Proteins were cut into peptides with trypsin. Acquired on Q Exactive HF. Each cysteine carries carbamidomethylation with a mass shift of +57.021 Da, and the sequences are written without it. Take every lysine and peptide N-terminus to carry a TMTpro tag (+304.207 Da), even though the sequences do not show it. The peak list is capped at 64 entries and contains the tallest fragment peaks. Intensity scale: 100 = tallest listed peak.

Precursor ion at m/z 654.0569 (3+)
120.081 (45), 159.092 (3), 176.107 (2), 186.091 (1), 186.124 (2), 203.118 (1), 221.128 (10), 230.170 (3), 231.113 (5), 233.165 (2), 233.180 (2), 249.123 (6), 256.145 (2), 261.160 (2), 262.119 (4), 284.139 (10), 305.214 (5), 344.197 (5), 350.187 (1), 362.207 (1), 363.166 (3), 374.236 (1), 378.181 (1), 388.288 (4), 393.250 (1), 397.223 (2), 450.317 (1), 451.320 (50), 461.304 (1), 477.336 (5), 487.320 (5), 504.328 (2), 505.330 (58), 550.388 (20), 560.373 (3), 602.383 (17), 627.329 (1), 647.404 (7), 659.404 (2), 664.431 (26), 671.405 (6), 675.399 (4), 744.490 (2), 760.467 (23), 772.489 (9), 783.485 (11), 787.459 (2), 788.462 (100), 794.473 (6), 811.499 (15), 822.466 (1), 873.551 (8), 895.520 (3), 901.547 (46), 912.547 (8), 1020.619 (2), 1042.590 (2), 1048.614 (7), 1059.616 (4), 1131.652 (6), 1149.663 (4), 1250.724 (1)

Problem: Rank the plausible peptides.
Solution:
- SLPWLFTFNVK, 99%

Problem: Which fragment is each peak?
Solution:
| m/z | ion |
|---|---|
| 451.320 | y1 |
| 550.388 | y2 |
| 664.431 | y3 |
| 811.499 | y4 |
| 912.547 | y5 |
| 1059.616 | y6 |
| 505.330 | b2 |
| 602.383 | b3 |
| 788.462 | b4 |
| 901.547 | b5 |
| 1048.614 | b6 |
| 1149.663 | b7 |
| 647.404 | y3-NH3 |
| 794.473 | y4-NH3 |
| 895.520 | y5-NH3 |
| 1042.590 | y6-NH3 |
| 487.320 | b2-H2O |
| 1131.652 | b7-H2O |
| 477.336 | a2 |
| 760.467 | a4 |
| 873.551 | a5 |
| 1020.619 | a6 |
| 221.128 | int(FT-CO) |
| 231.113 | int(FT-H2O) |
| 233.165 | int(LF-CO) |
| 249.123 | int(FT) |
| 256.145 | int(PW-CO) |
| 261.160 | int(LF) |
| 262.119 | int(FN) |
| 284.139 | int(PW) |
| 344.197 | int(LFT-H2O) |
| 362.207 | int(LFT) |
| 363.166 | int(TFN) |
| 397.223 | int(LPW) |
| 120.081 | Imm-F |
| 159.092 | Imm-W |
| 305.214 | intact tag |

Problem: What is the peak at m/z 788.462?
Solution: m/z 788.462, ion b4, the first 4 residues (SLPW), charge 1+.

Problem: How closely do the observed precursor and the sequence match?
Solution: Computed m/z 654.0566, giving +0.5 ppm error.

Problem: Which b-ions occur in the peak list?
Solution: b2, b3, b4, b5, b6 and b7.

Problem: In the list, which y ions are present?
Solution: y1, y2, y3, y4, y5 and y6.